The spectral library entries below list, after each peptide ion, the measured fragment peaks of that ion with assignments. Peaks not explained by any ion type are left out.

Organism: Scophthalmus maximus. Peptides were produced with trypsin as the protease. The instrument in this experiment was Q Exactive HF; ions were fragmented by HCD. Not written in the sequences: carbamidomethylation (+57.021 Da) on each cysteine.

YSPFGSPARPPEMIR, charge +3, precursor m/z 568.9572
-----
m/z:120.081 i:240 id:imm F
m/z:136.076 i:538 id:imm Y
m/z:175.119 i:196 id:y1
m/z:217.134 i:263 id:internal PF-CO
m/z:223.108 i:238 id:a2
m/z:245.128 i:142 id:internal PF
m/z:251.104 i:112 id:b2
m/z:485.591 i:687 id:y13^3
m/z:533.799 i:181 id:y9^2
m/z:577.311 i:95 id:y10^2
m/z:605.820 i:999 id:y11^2
m/z:679.355 i:960 id:y12^2
m/z:727.882 i:864 id:y13^2
m/z:742.391 i:74 id:y6
-----
Est. probability: 0.99

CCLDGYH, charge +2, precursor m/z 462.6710
-----
m/z:110.071 i:878 id:imm H
m/z:133.043 i:522 id:a1
m/z:136.076 i:731 id:imm Y
m/z:156.077 i:999 id:y1
m/z:321.070 i:234 id:b2
m/z:376.164 i:193 id:y3
m/z:491.186 i:384 id:y4
m/z:604.270 i:472 id:y5
-----
Est. probability: 0.95

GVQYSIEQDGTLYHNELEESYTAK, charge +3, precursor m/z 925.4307
-----
m/z:129.102 i:968 id:a2
m/z:136.076 i:122 id:imm Y
m/z:147.113 i:124 id:y1
m/z:157.097 i:524 id:b2
m/z:218.150 i:99 id:y2
m/z:264.135 i:178 id:internal QY-CO
m/z:285.156 i:999 id:b3
m/z:292.129 i:132 id:internal QY
m/z:319.198 i:167 id:y3
m/z:448.220 i:167 id:b4
m/z:535.249 i:109 id:b5
m/z:569.295 i:158 id:y5
m/z:630.325 i:100 id:b6-H2O
m/z:660.811 i:99 id:y11^2
m/z:698.333 i:146 id:y6
m/z:742.332 i:100 id:y12^2
m/z:827.380 i:118 id:y7
m/z:877.918 i:341 id:y15^2
m/z:919.427 i:97 id:precursor-H2O^3
m/z:935.429 i:297 id:y16^2
m/z:940.451 i:112 id:y8
m/z:990.950 i:349 id:y17-NH3^2
m/z:999.456 i:244 id:y17^2
m/z:1054.979 i:288 id:y18-H2O^2
m/z:1063.985 i:704 id:y18^2
m/z:1120.528 i:482 id:y19^2
m/z:1155.534 i:148 id:y20-NH3^2
m/z:1164.039 i:978 id:y20^2
m/z:1183.551 i:230 id:y10
m/z:1236.561 i:110 id:y21-H2O^2
m/z:1245.574 i:825 id:y21^2
m/z:1301.099 i:176 id:y22-NH3^2
m/z:1320.606 i:236 id:y11
m/z:1483.672 i:204 id:y12
-----
Est. probability: 0.99

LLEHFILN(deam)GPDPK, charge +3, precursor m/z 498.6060
-----
m/z:110.072 i:182 id:imm H
m/z:120.081 i:339 id:imm F
m/z:129.102 i:237 id:y1-H2O
m/z:147.113 i:257 id:y1
m/z:180.102 i:165 id:y3^2
m/z:199.180 i:300 id:a2
m/z:226.156 i:102 id:y2-H2O
m/z:244.166 i:999 id:y2
m/z:513.268 i:239 id:y5
m/z:527.265 i:118 id:internal LEHF
m/z:628.288 i:304 id:y6
m/z:640.345 i:272 id:b5
m/z:741.377 i:113 id:y7
m/z:753.427 i:323 id:b6
m/z:1001.535 i:114 id:y9
-----
Est. probability: 0.99

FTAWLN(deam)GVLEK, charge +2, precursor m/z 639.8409
-----
m/z:120.081 i:999 id:imm F
m/z:129.102 i:213 id:y1-H2O
m/z:147.113 i:177 id:y1
m/z:159.091 i:339 id:imm W
m/z:221.129 i:463 id:a2
m/z:231.113 i:531 id:b2-H2O
m/z:249.124 i:245 id:b2
m/z:276.156 i:85 id:y2
m/z:302.150 i:399 id:b3-H2O
m/z:389.242 i:106 id:y3
m/z:545.330 i:195 id:y5
m/z:660.357 i:676 id:y6
m/z:773.440 i:679 id:y7
m/z:959.518 i:452 id:y8
m/z:1030.554 i:525 id:y9
m/z:1131.601 i:125 id:y10
-----
Est. probability: 0.99